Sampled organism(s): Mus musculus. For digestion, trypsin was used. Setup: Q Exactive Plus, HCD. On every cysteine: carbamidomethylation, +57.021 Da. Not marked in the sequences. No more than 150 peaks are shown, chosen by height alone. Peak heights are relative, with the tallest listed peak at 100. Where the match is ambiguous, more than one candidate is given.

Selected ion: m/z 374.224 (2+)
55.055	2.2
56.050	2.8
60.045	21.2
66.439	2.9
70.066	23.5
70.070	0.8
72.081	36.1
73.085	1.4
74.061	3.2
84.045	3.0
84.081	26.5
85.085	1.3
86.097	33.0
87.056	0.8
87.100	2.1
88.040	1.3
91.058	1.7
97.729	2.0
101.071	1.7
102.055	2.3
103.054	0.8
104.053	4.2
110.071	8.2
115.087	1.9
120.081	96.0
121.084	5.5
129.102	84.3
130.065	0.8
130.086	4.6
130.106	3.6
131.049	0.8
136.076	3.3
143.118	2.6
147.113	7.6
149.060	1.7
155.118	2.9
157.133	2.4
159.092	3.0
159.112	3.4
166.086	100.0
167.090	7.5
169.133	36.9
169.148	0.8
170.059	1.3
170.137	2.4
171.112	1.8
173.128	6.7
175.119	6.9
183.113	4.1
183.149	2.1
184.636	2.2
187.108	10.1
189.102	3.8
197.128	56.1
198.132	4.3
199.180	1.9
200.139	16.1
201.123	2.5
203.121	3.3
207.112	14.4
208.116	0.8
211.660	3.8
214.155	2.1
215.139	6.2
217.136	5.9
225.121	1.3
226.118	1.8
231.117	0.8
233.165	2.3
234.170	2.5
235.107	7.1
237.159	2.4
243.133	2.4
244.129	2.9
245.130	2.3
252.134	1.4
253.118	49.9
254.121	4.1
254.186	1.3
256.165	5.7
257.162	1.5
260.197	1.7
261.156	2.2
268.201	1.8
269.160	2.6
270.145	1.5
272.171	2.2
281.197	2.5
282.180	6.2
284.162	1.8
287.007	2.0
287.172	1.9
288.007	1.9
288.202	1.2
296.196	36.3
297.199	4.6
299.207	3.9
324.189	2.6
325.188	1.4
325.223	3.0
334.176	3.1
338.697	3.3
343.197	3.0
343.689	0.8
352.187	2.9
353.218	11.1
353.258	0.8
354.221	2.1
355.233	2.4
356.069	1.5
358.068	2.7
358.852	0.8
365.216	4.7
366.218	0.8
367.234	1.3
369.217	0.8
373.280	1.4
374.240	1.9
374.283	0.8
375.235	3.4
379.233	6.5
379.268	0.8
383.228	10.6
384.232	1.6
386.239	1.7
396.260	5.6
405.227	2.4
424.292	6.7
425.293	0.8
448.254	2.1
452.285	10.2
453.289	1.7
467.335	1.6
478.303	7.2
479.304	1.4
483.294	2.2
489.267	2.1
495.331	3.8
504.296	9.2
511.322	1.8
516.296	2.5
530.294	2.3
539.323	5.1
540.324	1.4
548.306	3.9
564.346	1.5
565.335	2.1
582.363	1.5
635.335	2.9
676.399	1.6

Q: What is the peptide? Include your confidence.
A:
#1 AKPVVSF | very likely

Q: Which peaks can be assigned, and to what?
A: 60.045 imm S, 70.066 imm P, 72.081 imm V, 73.085 imm V 13C, 84.081 imm K-17, 85.085 imm K-17 13C, 120.081 imm F, 121.084 imm F 13C, 166.086 y1, 167.090 y1 13C, 183.113 b2-17, 200.139 b2, 235.107 y2-18, 253.118 y2, 254.121 y2 13C, 296.196 PVV internal, 297.199 PVV internal 13C, 325.223 KPV internal, 334.176 y3-18, 352.187 y3, 365.216 precursor-18^2, 379.233 b4-17, 383.228 PVVS internal, 384.232 PVVS internal 13C, 396.260 b4, 424.292 KPVV internal, 425.293 KPVV internal 13C, 467.335 a5, 478.303 b5-17, 479.304 b5-17 13C, 495.331 b5, 530.294 y5-18, 548.306 y5, 564.346 b6-18, 565.335 b6-17, 582.363 b6, 676.399 y6

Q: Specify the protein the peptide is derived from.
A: Succinate--CoA ligase [ADP/GDP-forming] subunit alpha, mitochondrial (Suclg1, Q9WUM5), residues 279 to 285.

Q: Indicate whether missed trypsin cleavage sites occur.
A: There are none.

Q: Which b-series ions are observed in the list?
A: b2, b4, b5 and b6.